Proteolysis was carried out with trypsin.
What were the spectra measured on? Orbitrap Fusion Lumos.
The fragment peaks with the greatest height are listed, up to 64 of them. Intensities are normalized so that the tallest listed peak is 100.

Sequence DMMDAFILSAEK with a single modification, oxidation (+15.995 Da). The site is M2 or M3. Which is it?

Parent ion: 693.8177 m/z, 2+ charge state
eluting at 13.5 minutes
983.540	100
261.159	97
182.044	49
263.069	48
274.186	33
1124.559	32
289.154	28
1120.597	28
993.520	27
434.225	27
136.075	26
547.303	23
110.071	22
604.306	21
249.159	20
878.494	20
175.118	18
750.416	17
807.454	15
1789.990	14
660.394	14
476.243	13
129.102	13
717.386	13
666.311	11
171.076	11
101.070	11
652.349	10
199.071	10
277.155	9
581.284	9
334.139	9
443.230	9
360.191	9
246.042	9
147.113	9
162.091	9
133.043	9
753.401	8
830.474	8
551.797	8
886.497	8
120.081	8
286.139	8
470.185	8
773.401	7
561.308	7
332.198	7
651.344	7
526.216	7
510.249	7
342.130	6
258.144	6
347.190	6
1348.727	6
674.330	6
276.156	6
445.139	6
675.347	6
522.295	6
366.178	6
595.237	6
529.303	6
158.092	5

The peptide is DM[+15.9949]MDAFILSAEK, with the modification on M2. M2 fits b2 at 263.069 and y10 at 1124.559; the alternative, M3, fails to.

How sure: firm
Peak annotations: 263.069 b2 | 1124.559 y10 | 993.520 y9 | 434.225 y4 | 547.303 y5 | 878.494 y8 | 807.454 y7 | 660.394 y6 | 129.102 y1-H2O | 199.071 b2-CH4SO | 334.139 int DAF | 147.113 y1 | 120.081 imm. F | 332.198 int AFI | 258.144 y2-H2O | 347.190 y3 | 276.156 y2 | 445.139 b4-CH4SO | 529.303 y5-H2O